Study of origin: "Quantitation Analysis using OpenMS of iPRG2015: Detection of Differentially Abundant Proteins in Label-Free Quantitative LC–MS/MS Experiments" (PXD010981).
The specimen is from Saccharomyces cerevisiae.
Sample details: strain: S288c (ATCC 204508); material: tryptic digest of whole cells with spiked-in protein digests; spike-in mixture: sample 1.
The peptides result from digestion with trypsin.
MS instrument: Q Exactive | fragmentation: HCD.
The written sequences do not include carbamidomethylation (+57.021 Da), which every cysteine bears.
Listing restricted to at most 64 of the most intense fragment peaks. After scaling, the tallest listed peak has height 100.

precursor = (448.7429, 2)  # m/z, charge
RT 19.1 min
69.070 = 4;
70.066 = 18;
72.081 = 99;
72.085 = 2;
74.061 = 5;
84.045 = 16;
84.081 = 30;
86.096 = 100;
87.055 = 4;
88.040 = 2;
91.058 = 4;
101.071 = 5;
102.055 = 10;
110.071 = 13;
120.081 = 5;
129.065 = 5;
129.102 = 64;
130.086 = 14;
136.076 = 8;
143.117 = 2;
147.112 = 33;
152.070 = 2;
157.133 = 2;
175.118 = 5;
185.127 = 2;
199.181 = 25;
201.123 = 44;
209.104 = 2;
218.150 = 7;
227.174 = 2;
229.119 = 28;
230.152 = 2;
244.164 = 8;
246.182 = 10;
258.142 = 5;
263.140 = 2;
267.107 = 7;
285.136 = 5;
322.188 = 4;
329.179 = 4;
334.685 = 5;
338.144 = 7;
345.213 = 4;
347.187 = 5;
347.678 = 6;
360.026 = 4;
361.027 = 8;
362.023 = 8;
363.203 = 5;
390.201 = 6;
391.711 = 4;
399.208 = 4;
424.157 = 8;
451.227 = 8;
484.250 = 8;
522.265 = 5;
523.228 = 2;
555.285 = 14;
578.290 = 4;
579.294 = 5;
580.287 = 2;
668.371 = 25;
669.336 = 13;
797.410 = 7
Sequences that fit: {"VELAHEAK": 0.99}
PTMs: none
Calculated mass: 895.4763 Da
Error: -5.7 ppm
Explained intensity: 73%
Bonds covered: 7 of 7
Protein: ATP synthase subunit 4, mitochondrial (ATP4, P05626)
Protein's organism: Saccharomyces cerevisiae
Precursor neutral mass: 895.471 Da
Residues the ladder does not order: none
Ions assigned: 72.081 (Imm-V), 84.045 (Imm-E-H2O), 84.081 (Imm-K-NH3), 86.096 (Imm-L/I), 102.055 (Imm-E), 110.071 (Imm-H), 129.102 (y1-H2O), 130.086 (y1-NH3), 147.112 (y1), 157.133 (int. LA-CO), 185.127 (int. LA), 201.123 (a2), 209.104 (int. AH), 218.150 (y2), 229.119 (b2), 267.107 (int. HE), 322.188 (int. LAH), 329.179 (y3-H2O), 334.685 (y6²⁺), 338.144 (int. AHE), 347.187 (y3), 390.201 (y7-H2O²⁺), 399.208 (y7²⁺), 451.227 (int. ELAH), 484.250 (y4), 555.285 (y5), 668.371 (y6), 797.410 (y7)